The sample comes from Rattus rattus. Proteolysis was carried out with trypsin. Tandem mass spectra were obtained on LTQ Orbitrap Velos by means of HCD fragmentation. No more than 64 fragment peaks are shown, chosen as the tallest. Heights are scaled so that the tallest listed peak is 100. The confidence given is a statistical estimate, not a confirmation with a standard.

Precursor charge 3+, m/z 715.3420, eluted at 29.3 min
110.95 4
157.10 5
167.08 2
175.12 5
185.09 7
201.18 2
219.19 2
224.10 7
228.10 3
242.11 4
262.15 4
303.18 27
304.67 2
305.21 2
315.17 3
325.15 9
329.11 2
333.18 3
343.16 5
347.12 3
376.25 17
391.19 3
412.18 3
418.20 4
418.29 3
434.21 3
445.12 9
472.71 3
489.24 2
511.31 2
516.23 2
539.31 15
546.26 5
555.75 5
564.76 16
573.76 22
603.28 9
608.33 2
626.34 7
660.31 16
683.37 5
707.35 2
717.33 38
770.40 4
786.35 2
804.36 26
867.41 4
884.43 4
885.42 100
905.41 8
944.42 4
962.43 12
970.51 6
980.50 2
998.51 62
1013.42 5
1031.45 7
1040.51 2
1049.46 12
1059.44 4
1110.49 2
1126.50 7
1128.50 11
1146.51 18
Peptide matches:
#1 (itraq8)-AYSGSDLPSGTSGGGGADGAR | very strong, 99%
Molecular formula: C80[13C]7H138N27[15N]O35; Share of listed intensity explained: 86%; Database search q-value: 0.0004; Measured neutral mass: 2143.004 Da
Annotated peaks: 175.12 is y1, 303.18 is y3, 418.20 is y4, 489.24 is y5, 546.26 is y6, 603.28 is y7, 660.31 is y8, 717.33 is y9, 804.36 is y10, 905.41 is y11, 962.43 is y12, 1049.46 is y13, 1146.51 is y14, 573.76 is y14(2+), 376.25 is b1, 539.31 is b2, 626.34 is b3, 683.37 is b4, 770.40 is b5, 885.42 is b6, 998.51 is b7, 786.35 is y10-H2O, 944.42 is y12-H2O, 472.71 is y12-H2O(2+), 1031.45 is y13-H2O, 516.23 is y13-H2O(2+), 1128.50 is y14-H2O, 564.76 is y14-H2O(2+), 608.33 is b3-H2O, 867.41 is b6-H2O, 980.50 is b7-H2O, 511.31 is a2, 970.51 is a7, 157.10 is int(PS-CO), 167.08 is int(PS-H2O), 185.09 is int(PS), 224.10 is int(PSG-H2O), 242.11 is int(PSG), 343.16 is int(PSGT), 347.12 is int(SGSD), 305.21 is whole tag